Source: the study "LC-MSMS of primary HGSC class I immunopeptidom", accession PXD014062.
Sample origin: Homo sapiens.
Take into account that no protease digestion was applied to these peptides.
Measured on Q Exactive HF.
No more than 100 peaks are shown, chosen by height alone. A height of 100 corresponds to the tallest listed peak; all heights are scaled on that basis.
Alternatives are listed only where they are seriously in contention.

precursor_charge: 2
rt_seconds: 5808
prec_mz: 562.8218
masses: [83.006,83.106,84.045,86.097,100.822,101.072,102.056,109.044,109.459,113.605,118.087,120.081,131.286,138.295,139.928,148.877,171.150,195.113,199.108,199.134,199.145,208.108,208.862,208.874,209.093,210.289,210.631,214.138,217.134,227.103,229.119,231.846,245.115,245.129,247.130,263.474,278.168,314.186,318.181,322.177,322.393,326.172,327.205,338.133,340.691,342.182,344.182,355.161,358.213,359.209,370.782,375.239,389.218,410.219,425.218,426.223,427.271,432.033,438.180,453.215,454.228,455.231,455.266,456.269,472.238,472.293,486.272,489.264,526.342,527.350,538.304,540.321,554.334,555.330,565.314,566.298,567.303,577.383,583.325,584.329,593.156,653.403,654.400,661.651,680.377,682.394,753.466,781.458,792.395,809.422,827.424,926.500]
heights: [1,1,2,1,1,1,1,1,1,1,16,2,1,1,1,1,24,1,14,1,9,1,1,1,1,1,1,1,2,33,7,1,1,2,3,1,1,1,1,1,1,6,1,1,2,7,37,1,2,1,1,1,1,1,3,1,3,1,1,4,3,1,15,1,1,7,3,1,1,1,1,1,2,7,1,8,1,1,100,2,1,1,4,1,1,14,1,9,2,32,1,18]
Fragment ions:
mz,ion
118.087,y1 +V
247.130,y2 +E
344.182,y3 +P
472.238,y4 +Q
926.500,y8
199.145,b2 +VV
540.321,b5 +PPF
653.403,b6 +L
781.458,b7 +Q
229.119,y2-18
326.172,y3-18
454.228,y4-18
375.239,b4-18
171.150,a2
753.466,a7
342.182,int PPF
355.161,int QPE
358.213,int PFL
389.218,int FLQ
455.266,int PPFL
486.272,int PFLQ
583.325,int PPFLQ
680.377,int PPFLQP
84.045,imm. E-18
86.097,imm. L/I
101.072,imm. Q
102.056,imm. E
120.081,imm. F
455.231,y4-18 isotope
456.269,int PPFL isotope
584.329,int PPFLQ isotope
Best match: VVPPFLQPEV
Estimated probability: 0.90
PTMs: none | Molecular formula: C55H85N11O14 | Explained intensity: 63% | Protein: Beta-casein (CSN2, P02666) | Order not fixed by the main ion series: P3-F5